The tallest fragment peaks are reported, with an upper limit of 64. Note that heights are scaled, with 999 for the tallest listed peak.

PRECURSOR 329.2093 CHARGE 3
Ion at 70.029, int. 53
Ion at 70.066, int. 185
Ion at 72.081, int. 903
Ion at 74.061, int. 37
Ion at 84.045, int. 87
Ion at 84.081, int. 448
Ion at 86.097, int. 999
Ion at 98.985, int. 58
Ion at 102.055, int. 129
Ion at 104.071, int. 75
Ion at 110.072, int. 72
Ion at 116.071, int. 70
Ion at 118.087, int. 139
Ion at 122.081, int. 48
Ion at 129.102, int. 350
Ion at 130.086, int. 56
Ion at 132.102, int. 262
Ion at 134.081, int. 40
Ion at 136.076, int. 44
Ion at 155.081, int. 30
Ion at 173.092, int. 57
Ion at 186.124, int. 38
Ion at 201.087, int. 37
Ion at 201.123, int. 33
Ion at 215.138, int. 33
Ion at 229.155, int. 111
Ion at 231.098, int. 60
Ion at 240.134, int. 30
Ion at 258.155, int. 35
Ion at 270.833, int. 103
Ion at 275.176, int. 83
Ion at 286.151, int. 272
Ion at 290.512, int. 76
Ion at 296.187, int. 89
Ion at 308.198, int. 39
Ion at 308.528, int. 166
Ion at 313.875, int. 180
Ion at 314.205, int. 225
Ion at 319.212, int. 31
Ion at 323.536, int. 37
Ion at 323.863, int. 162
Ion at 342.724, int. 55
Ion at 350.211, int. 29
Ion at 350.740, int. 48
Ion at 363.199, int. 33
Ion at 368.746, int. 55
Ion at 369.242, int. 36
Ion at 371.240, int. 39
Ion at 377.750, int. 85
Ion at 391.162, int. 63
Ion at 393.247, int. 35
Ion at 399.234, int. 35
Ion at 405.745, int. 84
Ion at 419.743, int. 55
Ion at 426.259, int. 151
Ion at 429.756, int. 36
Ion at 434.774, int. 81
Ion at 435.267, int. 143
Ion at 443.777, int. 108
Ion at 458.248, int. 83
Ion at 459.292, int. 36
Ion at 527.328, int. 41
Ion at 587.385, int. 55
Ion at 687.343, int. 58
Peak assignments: 118.087 = y1 | 459.292 = y4 | 587.385 = y5 | 350.740 = y6 2+ | 286.151 = b2 | 399.234 = b3 | 527.328 = b4 | 377.750 = b6 2+ | 434.774 = b7 2+ | 319.212 = b5-H2O 2+ | 368.746 = b6-H2O 2+ | 369.242 = b6-NH3 2+ | 426.259 = b7-NH3 2+ | 258.155 = a2 | 371.240 = a3 | 323.536 = precursor-NH3 3+ | 72.081 = imm V | 84.045 = imm E-H2O | 84.081 = imm K-NH3 | 86.097 = imm L/I | 102.055 = imm E
Peptide: REIKKVNV
Match confidence: 0.99
Elemental formula: C43H80N14O12
Theoretical neutral mass: 984.6080 Da
Mass error: -2.0 ppm
Share of listed intensity explained: 50%
Backbone bonds with an ion: 5 of 7
Neutral mass: 984.606 Da
Order taken from the database: R1-E2, K5-V6

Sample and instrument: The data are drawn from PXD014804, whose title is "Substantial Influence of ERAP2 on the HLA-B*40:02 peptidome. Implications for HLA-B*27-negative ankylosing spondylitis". The sample was prepared from Homo sapiens. The sample: strain: HMy2.C1R transfected with HLA-B*40:02; material: B lymphoblastoid cells; extract: HLA class I-bound peptides (W6/32 immunoaffinity, acid elution). No protease digestion was performed before the peptides were measured. The mass spectrometer used was Q Exactive, with HCD as the fragmentation method.